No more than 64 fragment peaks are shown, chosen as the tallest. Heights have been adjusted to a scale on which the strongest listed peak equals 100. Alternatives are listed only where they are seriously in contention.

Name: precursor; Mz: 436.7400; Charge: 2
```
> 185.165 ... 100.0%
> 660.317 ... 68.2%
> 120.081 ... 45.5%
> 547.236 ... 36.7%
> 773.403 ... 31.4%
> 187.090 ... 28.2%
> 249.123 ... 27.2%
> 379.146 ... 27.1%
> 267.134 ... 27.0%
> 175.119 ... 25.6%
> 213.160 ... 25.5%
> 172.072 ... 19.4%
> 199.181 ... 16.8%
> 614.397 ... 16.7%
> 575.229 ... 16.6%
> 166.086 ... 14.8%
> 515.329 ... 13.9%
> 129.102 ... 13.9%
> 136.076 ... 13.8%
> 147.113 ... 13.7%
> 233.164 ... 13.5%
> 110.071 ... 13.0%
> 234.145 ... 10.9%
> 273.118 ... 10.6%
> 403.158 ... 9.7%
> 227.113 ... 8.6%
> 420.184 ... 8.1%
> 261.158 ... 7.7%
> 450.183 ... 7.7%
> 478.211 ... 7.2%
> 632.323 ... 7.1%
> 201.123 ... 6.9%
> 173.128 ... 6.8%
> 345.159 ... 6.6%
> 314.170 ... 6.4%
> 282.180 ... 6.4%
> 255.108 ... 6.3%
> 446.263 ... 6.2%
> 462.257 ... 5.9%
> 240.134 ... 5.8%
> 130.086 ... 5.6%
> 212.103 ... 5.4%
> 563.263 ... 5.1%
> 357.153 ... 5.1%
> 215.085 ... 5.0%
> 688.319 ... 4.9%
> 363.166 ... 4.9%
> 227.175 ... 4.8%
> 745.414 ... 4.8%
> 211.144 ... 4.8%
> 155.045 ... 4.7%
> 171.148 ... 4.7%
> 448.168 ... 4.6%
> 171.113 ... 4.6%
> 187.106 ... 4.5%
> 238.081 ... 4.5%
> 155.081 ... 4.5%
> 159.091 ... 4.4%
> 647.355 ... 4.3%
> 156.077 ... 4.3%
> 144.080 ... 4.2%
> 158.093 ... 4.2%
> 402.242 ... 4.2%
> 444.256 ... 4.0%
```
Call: VLPC[+57.0215]EVR - 99%
PTMs: carbamidomethylation on C4 | Molecular formula: C37H65N11O11S | Mass error: +7.9 ppm | Bond coverage: 4 of 6 | Measured neutral mass: 871.465 Da | Stretches of unproven order: C4-V6
Peak annotations:
```
> 185.165 ... 100.0% [a2]
> 660.317 ... 68.2% [y5]
> 120.081 ... 45.5% [n/a]
> 547.236 ... 36.7% [n/a]
> 773.403 ... 31.4% [y6]
> 187.090 ... 28.2% [n/a]
> 249.123 ... 27.2% [n/a]
> 379.146 ... 27.1% [n/a]
> 267.134 ... 27.0% [n/a]
> 175.119 ... 25.6% [y1]
> 213.160 ... 25.5% [b2]
> 172.072 ... 19.4% [n/a]
> 199.181 ... 16.8% [n/a]
> 614.397 ... 16.7% [n/a]
> 575.229 ... 16.6% [n/a]
> 166.086 ... 14.8% [n/a]
> 515.329 ... 13.9% [n/a]
> 129.102 ... 13.9% [n/a]
> 136.076 ... 13.8% [n/a]
> 147.113 ... 13.7% [n/a]
> 233.164 ... 13.5% [n/a]
> 110.071 ... 13.0% [n/a]
> 234.145 ... 10.9% [n/a]
> 273.118 ... 10.6% [n/a]
> 403.158 ... 9.7% [n/a]
> 227.113 ... 8.6% [n/a]
> 420.184 ... 8.1% [n/a]
> 261.158 ... 7.7% [n/a]
> 450.183 ... 7.7% [n/a]
> 478.211 ... 7.2% [n/a]
> 632.323 ... 7.1% [n/a]
> 201.123 ... 6.9% [n/a]
> 173.128 ... 6.8% [n/a]
> 345.159 ... 6.6% [n/a]
> 314.170 ... 6.4% [n/a]
> 282.180 ... 6.4% [n/a]
> 255.108 ... 6.3% [n/a]
> 446.263 ... 6.2% [n/a]
> 462.257 ... 5.9% [n/a]
> 240.134 ... 5.8% [n/a]
> 130.086 ... 5.6% [n/a]
> 212.103 ... 5.4% [n/a]
> 563.263 ... 5.1% [y4]
> 357.153 ... 5.1% [n/a]
> 215.085 ... 5.0% [n/a]
> 688.319 ... 4.9% [n/a]
> 363.166 ... 4.9% [n/a]
> 227.175 ... 4.8% [n/a]
> 745.414 ... 4.8% [n/a]
> 211.144 ... 4.8% [n/a]
> 155.045 ... 4.7% [n/a]
> 171.148 ... 4.7% [n/a]
> 448.168 ... 4.6% [n/a]
> 171.113 ... 4.6% [n/a]
> 187.106 ... 4.5% [n/a]
> 238.081 ... 4.5% [n/a]
> 155.081 ... 4.5% [n/a]
> 159.091 ... 4.4% [n/a]
> 647.355 ... 4.3% [n/a]
> 156.077 ... 4.3% [n/a]
> 144.080 ... 4.2% [n/a]
> 158.093 ... 4.2% [y1-NH3]
> 402.242 ... 4.2% [n/a]
> 444.256 ... 4.0% [n/a]
```

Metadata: Material from Oryza sativa was analysed. Sample conditions: strain: Zhonghua 11 (japonica); material: seedlings; extract: anti-FLAG immunoprecipitation, in-gel trypsin digest. Source instrument: LTQ Orbitrap Velos.